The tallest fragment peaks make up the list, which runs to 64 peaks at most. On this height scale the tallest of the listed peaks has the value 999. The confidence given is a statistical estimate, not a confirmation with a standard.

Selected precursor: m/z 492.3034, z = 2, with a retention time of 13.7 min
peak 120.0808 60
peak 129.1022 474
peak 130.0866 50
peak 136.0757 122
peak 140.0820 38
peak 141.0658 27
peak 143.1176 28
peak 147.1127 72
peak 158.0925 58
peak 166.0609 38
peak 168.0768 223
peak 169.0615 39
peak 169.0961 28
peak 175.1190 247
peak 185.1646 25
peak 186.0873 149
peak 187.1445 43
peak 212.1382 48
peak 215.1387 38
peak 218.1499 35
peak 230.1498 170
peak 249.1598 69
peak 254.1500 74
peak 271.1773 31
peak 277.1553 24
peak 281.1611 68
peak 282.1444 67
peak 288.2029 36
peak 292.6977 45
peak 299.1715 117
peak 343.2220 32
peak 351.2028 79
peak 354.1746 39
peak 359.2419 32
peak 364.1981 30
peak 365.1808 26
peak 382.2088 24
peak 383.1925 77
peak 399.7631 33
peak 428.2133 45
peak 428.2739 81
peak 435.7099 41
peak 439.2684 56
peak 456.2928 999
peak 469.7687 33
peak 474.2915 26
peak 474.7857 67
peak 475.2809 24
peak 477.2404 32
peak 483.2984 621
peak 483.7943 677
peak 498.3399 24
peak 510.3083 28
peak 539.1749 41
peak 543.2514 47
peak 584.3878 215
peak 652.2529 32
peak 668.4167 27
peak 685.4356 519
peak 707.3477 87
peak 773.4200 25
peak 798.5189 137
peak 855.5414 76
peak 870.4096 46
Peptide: AGGLALAAALR
Est. probability: 0.99
PTMs: none
Molecular formula: C43H78N14O12
Monoisotopic mass: 982.5924 Da
Backbone bonds with an ion: 6 of 10
Observed mass: 982.592 Da
Residues the ladder does not order: A1-G2, A5-A8
Labelled peaks:
- y1, 175.1190
- y2, 288.2029
- y3, 359.2419
- y7, 685.4356
- y7^2+, 343.2220
- y8, 798.5189
- y8^2+, 399.7631
- y9, 855.5414
- y9^2+, 428.2739
- b3, 186.0873
- b4, 299.1715
- y2-17, 271.1773
- b3-18, 168.0768
- b4-18, 281.1611
- a3, 158.0925
- precursor-17^2+, 483.7943

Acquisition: The protein sample was treated with trypsin for digestion. Spectra were recorded on Q Exactive HF using HCD fragmentation.